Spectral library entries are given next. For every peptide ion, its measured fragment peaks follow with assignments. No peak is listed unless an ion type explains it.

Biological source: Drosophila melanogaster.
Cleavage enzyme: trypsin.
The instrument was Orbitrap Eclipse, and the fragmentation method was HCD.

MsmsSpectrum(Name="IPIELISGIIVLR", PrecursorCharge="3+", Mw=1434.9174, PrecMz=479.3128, peakList=[(175.119, 41.0, "y1"), (183.149, 14.5, "a2"), (185.164, 13.9, "internal IV-28"), (211.144, 11.7, "b2"), (213.160, 11.9, "internal IV"), (288.203, 23.5, "y2"), (340.186, 27.2, "internal PIE"), (387.271, 66.1, "y3"), (453.270, 40.4, "b4"), (500.355, 100.0, "y4"), (538.359, 12.2, "a5"), (566.355, 43.0, "b5"), (670.461, 17.3, "y6"), (679.437, 11.4, "b6"), (757.491, 18.1, "y7"), (823.491, 22.3, "b8")])
Estimated probability: 99%